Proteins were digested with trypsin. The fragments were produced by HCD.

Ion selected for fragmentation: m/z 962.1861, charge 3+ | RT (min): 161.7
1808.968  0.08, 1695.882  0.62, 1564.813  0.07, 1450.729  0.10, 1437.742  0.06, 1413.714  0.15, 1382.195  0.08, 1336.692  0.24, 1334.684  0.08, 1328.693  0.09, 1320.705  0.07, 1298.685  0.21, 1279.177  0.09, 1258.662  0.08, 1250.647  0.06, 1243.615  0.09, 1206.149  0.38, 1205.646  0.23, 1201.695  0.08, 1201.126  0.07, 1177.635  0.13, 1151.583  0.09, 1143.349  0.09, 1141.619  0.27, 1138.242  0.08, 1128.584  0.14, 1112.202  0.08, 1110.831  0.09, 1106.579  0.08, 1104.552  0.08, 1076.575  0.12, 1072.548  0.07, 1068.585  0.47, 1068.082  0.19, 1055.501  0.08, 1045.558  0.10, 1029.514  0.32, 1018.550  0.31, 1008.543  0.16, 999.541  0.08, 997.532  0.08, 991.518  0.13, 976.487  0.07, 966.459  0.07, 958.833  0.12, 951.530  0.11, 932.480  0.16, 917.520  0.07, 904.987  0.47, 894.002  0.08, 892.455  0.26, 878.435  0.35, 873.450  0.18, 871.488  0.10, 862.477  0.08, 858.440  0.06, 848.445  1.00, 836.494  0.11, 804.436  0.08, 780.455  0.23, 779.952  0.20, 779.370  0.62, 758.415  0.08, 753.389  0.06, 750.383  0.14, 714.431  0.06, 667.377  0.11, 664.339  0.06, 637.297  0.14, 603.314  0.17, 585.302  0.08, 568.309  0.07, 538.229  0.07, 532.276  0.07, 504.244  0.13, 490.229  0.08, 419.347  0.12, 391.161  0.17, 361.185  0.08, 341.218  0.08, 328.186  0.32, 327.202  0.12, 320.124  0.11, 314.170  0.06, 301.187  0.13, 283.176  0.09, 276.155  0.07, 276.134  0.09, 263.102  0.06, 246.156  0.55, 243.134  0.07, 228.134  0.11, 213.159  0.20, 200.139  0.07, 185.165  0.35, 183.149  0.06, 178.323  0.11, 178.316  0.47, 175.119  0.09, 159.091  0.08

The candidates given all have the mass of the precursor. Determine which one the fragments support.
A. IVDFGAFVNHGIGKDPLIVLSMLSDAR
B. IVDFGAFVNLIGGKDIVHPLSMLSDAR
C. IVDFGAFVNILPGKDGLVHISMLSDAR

Candidate C: IVDFGAFVNILPGKDGLVHISMLSDAR. b and y ions that find a matching peak: 18 for A, 21 for B and 25 for C.

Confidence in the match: 0.99
Interpreted peaks: 175.119 -> y1+, 185.165 -> a2+, 200.139 -> internal NI-CO, 213.159 -> b2+, 228.134 -> internal NI, 246.156 -> y2+, 263.102 -> internal DF, 276.134 -> internal FGA, 283.176 -> internal PGK, 320.124 -> internal DFG, 327.202 -> internal VNI, 328.186 -> b3+, 341.218 -> internal NIL, 361.185 -> y3+, 391.161 -> internal DFGA, 532.276 -> b5+, 568.309 -> internal PGKDGL, 585.302 -> b6-H2O+, 603.314 -> b6+, 750.383 -> b7+, 779.370 -> y7+, 848.445 -> y16++, 892.455 -> y8+, 904.987 -> y17++, 1018.550 -> y19++, 1029.514 -> y9+, 1068.082 -> y20++, 1068.585 -> y20++ iso1, 1076.575 -> b10+, 1128.584 -> y10+, 1141.619 -> y21++, 1205.646 -> y23++, 1206.149 -> y23++ iso1, 1279.177 -> y24++, 1298.685 -> y12+, 1336.692 -> y25++, 1413.714 -> y13+, 1695.882 -> y16+, 1808.968 -> y17+